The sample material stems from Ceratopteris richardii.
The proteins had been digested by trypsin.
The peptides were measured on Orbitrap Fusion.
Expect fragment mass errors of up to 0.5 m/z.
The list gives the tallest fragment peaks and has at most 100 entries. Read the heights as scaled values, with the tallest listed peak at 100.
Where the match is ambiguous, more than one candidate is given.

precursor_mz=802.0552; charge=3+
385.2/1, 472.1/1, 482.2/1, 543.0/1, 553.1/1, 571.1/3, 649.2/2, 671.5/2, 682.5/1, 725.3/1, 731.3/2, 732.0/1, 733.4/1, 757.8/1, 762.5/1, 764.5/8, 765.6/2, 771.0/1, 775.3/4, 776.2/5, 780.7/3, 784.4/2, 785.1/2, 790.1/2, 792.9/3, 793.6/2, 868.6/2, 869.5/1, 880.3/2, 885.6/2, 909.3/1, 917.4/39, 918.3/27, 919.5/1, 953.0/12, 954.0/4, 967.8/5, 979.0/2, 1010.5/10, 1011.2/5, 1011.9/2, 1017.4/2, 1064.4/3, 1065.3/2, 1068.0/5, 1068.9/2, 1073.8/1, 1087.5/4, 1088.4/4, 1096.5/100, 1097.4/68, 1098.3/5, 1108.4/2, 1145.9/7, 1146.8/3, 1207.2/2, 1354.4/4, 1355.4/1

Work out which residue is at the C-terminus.
Lysine (K)

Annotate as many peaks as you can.
  776.2 y13++
  917.4 y16++ +PGE
  953.0 y17++ +A
  1010.5 y18++ +D
  1068.0 y19++ +D
  1096.5 y20++ +G
  1145.9 y21++ +V
  764.5 y21+++
  1087.5 y20-H2O++

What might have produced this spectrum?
{"IVGDDAPGETWHM(ox)VFSTEGLVK": "99%"}

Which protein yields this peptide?
Ferredoxin--NADP reductase, chloroplastic (KP509_32G074200, A0A8T2QW06), residues 112 to 133.

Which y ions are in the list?
y13, y16, y17, y18, y19, y20 and y21.

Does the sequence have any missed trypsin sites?
Missed sites: 0.